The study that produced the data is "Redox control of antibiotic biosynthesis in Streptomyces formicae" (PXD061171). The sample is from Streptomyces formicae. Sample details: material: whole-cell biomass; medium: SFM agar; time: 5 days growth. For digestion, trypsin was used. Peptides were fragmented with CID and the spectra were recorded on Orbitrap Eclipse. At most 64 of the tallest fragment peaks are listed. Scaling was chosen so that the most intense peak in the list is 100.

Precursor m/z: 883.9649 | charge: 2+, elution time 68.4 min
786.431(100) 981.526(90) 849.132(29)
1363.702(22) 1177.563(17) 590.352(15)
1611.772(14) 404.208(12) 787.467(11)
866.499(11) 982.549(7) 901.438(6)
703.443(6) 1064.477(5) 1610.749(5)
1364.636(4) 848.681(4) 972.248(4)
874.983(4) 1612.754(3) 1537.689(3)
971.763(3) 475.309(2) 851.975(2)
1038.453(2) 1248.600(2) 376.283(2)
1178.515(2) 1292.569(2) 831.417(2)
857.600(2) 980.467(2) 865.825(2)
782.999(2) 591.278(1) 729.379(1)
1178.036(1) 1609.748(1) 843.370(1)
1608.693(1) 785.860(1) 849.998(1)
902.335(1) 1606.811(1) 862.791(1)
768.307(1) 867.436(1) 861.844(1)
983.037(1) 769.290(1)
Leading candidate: (tmtpro)-VADLYN(deam)GPIDQTR
ID confidence: high
Modifications: a TMTpro tag on the N-terminus and deamidation on N6 | Elemental formula: C71[13C]7H124N18[15N]2O26 | Cleavages seen: 7 of 12 | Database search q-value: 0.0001 | Taxon: Streptomyces formicae | Observed mass: 1765.915 Da | Residues whose order the peaks leave open: V1-A2, P8-D10, Q11-R13
Annotated peaks: 376.283 = a1, 475.309 = b2, 590.352 = b3, 703.443 = b4, 729.379 = y6, 786.431 = y7, 866.499 = b5, 874.983 = parent-H2O++, 901.438 = y8, 981.526 = b6, 1064.477 = y9, 1177.563 = y10, 1292.569 = y11, 1363.702 = b10